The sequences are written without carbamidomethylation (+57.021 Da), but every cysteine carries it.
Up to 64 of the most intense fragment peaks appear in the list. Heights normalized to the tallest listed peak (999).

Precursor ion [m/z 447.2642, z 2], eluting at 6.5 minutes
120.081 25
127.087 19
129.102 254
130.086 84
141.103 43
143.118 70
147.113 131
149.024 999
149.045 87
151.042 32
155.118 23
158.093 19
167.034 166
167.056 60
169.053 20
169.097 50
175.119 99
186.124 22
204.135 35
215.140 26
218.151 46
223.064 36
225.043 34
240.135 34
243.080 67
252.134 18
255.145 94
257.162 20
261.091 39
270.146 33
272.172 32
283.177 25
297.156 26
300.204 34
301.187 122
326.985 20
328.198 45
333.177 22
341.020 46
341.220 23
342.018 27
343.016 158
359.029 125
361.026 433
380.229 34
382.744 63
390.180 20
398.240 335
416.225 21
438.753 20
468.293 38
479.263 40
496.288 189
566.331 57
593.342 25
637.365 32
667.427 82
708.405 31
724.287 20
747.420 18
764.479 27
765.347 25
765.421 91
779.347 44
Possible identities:
1. KGAAPAPPGK, 99%
Modified residues: none | Calculated monoisotopic mass: 892.5131 Da | Precursor error: +0.9 ppm | Intensity explained: 36% | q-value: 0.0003 | Protein match: Treacle protein (TCOF1, Q13428) | Residues: 384-393
Interpreted peaks: y1 at 147.11; y2 at 204.14; y3 at 301.19; y4 at 398.24; y6 at 566.33; y7 at 637.37; y8 at 708.41; y9 at 765.42; b2 at 186.12; b3 at 257.16; b4 at 328.20; b6 at 496.29; b7 at 593.34; b9 at 747.42; y1-H2O at 129.10; y1-NH3 at 130.09; y3-H2O at 283.18; y4-H2O at 380.23; b2-NH3 at 169.10; b3-NH3 at 240.14; b6-NH3 at 479.26; a4 at 300.20; a6 at 468.29; parent-NH3 2+ at 438.75; int(PPG) at 252.13; int(GAAP) at 297.16

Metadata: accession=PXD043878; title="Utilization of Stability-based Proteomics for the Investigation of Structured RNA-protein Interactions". Sample origin: Homo sapiens. Sample conditions: strain: LNCaP; material: nuclear lysate. The proteins had been digested by trypsin. Spectra were acquired by HCD fragmentation; the instrument was Orbitrap Exploris 480.